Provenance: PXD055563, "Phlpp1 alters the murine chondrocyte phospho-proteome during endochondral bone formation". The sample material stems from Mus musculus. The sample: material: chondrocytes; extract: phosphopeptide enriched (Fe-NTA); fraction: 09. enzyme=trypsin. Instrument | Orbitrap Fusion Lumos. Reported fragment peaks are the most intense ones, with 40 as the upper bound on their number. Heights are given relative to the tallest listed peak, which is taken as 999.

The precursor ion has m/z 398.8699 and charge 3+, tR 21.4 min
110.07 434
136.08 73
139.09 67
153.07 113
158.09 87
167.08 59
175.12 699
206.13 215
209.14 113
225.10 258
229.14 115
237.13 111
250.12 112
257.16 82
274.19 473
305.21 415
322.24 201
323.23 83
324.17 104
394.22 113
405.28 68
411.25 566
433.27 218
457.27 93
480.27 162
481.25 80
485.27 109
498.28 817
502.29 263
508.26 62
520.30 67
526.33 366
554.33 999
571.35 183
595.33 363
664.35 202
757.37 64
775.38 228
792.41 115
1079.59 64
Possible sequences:
1. (+304.21)-QS(+79.97)PSHVR (confident, 99%)
Precursor mass error: -0.0 ppm
Matched intensity: 65%
Bonds covered: 6 of 6
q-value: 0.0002
Source protein: Hornerin (HRNR, Q86YZ3)
Location: 305-311
Measured neutral mass: 1193.588 Da
Residues whose order the peaks leave open: none
Identified fragments:
175.12,y1+
274.19,y2+
411.25,y3+
206.13,y3++
498.28,y4+
595.33,y5+
433.27,b1+
158.09,y1-NH3+
257.16,y2-NH3+
394.22,y3-NH3+
480.27,y4-H2O+
481.25,y4-NH3+
664.35,y6-H3PO4+
502.29,b2-H3PO4+
405.28,a1+
209.14,HV-CO internal
225.10,SH internal
237.13,HV internal
324.17,SHV internal
110.07,Imm-H
305.21,tag ion